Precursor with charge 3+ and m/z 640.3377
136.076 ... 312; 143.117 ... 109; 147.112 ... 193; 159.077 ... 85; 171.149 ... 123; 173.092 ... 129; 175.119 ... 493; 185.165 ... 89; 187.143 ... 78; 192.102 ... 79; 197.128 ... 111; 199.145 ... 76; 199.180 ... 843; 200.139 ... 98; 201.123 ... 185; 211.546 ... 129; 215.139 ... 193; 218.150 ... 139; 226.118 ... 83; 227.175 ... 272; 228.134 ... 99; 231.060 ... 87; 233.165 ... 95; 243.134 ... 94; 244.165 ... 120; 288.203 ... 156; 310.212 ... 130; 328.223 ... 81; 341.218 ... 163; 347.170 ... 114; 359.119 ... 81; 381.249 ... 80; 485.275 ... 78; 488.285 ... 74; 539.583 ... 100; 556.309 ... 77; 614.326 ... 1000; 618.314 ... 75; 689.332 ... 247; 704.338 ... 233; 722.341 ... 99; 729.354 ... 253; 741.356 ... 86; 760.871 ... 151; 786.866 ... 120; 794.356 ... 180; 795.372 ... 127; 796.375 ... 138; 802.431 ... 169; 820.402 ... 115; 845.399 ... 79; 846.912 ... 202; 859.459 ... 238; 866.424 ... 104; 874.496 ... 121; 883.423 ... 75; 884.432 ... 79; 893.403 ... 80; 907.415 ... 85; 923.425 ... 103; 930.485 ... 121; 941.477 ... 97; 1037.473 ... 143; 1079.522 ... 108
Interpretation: LITAIGDVVNH[Carbamidomethyl]DPAVGDR - 75%
Precursor neutral mass: 1917.991 Da
Assignments: int VV-CO (171.149), int TA (173.092), y1 (175.119), int IT-CO (187.143), int IT-H2O (197.128), int VV (199.145), a2 (199.180), int IT (215.139), b2 (227.175), int AVG (228.134), b3-H2O (310.212), b3 (328.223), y3 (347.170), b4-H2O (381.249), y6 (614.326), y11^2 (618.314), y13^2 (704.338), y7 (729.354), y14^2 (760.871), y16^2 (846.912), y8 (923.425), y9 (1037.473)

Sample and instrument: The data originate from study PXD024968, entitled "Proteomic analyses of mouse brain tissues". The sample was prepared from Mus musculus. Digestion of the proteins employed trypsin. Instrument and fragmentation method: Q Exactive HF, HCD.